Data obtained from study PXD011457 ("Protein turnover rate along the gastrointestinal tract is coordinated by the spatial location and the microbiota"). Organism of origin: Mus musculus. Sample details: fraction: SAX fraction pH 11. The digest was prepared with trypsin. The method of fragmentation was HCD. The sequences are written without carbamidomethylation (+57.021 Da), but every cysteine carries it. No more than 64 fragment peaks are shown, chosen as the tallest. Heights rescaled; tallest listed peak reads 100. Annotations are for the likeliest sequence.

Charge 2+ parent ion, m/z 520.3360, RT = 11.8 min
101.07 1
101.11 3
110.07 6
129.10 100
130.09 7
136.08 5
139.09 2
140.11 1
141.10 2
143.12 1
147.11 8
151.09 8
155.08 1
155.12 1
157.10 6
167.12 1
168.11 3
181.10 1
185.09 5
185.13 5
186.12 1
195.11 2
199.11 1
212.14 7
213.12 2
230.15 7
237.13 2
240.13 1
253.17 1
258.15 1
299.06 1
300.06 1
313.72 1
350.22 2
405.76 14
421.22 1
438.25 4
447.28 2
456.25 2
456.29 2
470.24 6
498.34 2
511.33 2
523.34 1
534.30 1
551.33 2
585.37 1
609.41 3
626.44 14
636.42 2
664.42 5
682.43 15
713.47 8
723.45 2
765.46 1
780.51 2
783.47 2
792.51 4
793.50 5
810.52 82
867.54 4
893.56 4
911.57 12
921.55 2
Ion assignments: 101.11 = a(1); 129.10 = y(1)-H2O; 130.09 = y(1)-NH3; 147.11 = y(1); 157.10 = internal-PS-CO; 185.09 = internal-PS; 199.11 = b(4)-NH3^2; 212.14 = b(2)-H2O; 213.12 = b(2)-NH3; 230.15 = b(2); 313.72 = y(5)^2; 405.76 = y(7)^2; 438.25 = internal-PSPR; 447.28 = b(8)^2; 456.29 = y(8)^2; 511.33 = p-H2O^2; 551.33 = internal-PSPRI; 609.41 = y(5)-NH3; 626.44 = y(5); 664.42 = internal-PSPRII; 713.47 = y(6); 792.51 = y(7)-H2O; 793.50 = y(7)-NH3; 810.52 = y(7); 893.56 = b(8); 911.57 = y(8)
Peptide: KTPSPRIIK - 0.99
Theoretical neutral mass: 1038.6550 Da
Intensity explained: 77%
Cleavages seen: 5 of 8
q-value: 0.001
Source protein: Sulfotransferase 1B1 (Sult1b1, Q9QWG7)
Precursor neutral mass: 1038.657 Da